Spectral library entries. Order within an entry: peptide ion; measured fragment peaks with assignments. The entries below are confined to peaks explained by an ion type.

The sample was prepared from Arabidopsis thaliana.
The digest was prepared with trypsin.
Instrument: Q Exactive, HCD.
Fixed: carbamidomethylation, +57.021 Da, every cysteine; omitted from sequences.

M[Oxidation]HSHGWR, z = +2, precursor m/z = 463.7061
ion 158.092: 149 y1-NH3
ion 175.119: 682 y1
ion 221.103: 673 b2-CH4SO
ion 282.120: 77 SHG internal
ion 285.102: 309 b2
ion 361.199: 65 y2
ion 372.140: 63 b3
ion 381.182: 76 y6-H2O^2+
ion 390.186: 106 y6^2+
ion 418.220: 345 y3
ion 431.709: 53 parent-CH4SO^2+
ion 454.697: 55 parent-H2O^2+
ion 555.279: 491 y4
ion 642.310: 999 y5
Assignment confidence: 95%

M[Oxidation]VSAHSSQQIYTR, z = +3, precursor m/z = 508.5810
ion 136.075: 216 immonium Y
ion 157.108: 45 y1-H2O
ion 158.092: 156 y1-NH3
ion 175.119: 669 y1
ion 183.111: 42 b2-CH4SO
ion 219.116: 712 a2
ion 247.110: 136 b2
ion 259.140: 133 y2-NH3
ion 276.166: 301 y2
ion 278.124: 64 SAH-H2O internal
ion 296.135: 232 SAH internal
ion 395.714: 51 y6-H2O^2+
ion 422.200: 48 y3-NH3
ion 439.230: 999 y3
ion 478.244: 65 b5-CH4SO
ion 551.278: 196 y9-H2O^2+
ion 552.313: 616 y4
ion 560.284: 183 y9^2+
ion 587.289: 44 y10-NH3^2+
ion 662.366: 58 y5-H2O
ion 663.341: 290 y5-NH3
ion 680.372: 434 y5
ion 791.408: 203 y6-NH3
ion 808.429: 200 y6
ion 844.363: 64 b8
ion 878.439: 55 y7-NH3
ion 895.461: 254 y7
ion 965.471: 59 y8-NH3
ion 982.497: 514 y8
Assignment confidence: 99%